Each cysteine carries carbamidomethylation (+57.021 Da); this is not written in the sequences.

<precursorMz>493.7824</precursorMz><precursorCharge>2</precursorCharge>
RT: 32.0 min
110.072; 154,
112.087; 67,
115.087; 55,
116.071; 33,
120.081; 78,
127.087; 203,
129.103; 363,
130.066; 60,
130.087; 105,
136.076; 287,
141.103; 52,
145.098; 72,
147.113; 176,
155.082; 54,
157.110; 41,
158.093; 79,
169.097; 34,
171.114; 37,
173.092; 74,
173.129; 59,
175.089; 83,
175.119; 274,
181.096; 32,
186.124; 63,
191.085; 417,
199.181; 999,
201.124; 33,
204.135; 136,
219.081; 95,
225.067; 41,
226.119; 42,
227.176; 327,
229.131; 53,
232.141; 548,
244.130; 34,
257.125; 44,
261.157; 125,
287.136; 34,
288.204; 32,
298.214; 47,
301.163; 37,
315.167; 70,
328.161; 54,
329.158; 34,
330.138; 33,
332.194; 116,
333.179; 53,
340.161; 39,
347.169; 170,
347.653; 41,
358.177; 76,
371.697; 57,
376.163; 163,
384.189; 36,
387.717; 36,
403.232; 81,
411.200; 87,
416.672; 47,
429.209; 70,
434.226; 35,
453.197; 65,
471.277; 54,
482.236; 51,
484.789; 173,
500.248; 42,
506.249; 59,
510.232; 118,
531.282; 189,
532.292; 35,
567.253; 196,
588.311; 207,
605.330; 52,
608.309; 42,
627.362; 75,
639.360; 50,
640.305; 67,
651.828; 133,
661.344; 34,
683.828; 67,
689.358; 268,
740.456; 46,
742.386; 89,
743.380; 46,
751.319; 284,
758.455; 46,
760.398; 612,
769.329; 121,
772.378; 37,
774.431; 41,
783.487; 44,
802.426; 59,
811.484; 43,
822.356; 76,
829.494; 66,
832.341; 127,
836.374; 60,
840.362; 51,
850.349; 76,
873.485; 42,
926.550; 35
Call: LIATGGAAANK
Confidence: 90%
Modified residues: none; Matched intensity: 35%; Precursor neutral mass: 985.550 Da
Assigned peaks: y1 (147.11); y2 (261.16); y3 (332.19); y4 (403.23); y7 (588.31); y8 (689.36); y9 (760.40); y10 (873.49); b2 (227.18); b3 (298.21); y1-18 (129.10); y1-17 (130.09); y2-17 (244.13); y3-17 (315.17); y9-18 (742.39); y9-18^2 (371.70); a2 (199.18); int AAN (257.13); int ATGG (287.14); int AAAN (328.16)
Likely co-fragmented peptide: LSNRPAYM[+15.9949]PTEGK/3 at m/z 493.91, with b2 (201.12); y2 (204.14); y3 (333.18); y4 (434.23); y5 (531.28); b6 (639.36); b7 (802.43)

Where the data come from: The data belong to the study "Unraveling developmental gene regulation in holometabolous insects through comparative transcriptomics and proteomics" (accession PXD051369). Source species: Bombyx mori. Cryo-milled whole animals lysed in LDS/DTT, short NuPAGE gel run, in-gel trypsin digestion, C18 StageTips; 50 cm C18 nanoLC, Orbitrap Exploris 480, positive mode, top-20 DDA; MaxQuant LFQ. Recorded for this sample: material: whole animal; time: pupa, day 3 post-pupation; stage: pupa. Protease for the digest: trypsin. Fragmentation by HCD; spectra measured on Orbitrap Exploris 480.